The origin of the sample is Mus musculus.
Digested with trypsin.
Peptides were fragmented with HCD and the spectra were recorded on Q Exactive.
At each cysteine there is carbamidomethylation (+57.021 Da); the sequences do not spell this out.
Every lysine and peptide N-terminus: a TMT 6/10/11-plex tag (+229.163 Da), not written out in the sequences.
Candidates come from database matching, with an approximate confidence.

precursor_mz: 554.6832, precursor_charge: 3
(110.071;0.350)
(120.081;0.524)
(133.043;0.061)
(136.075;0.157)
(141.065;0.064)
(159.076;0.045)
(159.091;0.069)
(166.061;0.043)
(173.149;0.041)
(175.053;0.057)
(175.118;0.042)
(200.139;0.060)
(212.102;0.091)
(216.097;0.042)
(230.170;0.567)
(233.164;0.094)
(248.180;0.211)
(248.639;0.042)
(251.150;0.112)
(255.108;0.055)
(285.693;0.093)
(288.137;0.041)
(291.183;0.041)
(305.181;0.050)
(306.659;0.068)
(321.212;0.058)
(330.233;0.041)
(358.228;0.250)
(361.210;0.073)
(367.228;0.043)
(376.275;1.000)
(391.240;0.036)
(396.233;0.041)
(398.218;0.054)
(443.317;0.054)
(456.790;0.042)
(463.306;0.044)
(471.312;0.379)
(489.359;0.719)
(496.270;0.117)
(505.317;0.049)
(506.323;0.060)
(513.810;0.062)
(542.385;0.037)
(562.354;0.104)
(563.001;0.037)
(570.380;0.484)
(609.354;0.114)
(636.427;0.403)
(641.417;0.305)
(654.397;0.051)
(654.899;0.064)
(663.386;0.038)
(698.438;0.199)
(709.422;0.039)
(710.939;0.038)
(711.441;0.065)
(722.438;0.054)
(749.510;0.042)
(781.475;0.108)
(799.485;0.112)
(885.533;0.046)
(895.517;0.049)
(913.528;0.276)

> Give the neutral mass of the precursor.
1661.028 Da; that is (m/z − 1.00728) times 3.

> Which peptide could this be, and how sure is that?
QIVAGTNLFIK, 0.99

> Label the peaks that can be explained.
376.275 (y1), 489.359 (y2), 230.170 (tag ion), 120.081 (F immonium), 570.380 (b3), 636.427 (y3), 471.312 (b2), 641.417 (b4), 913.528 (b7), 358.228 (b1), 698.438 (b5), 799.485 (b6), 781.475 (b6-H2O), 141.065 (internal GT-H2O), 443.317 (a2), 895.517 (b7-H2O), 885.533 (a7), 159.076 (internal GT), 749.510 (y4), 216.097 (internal TN), 330.233 (a1), 542.385 (a3)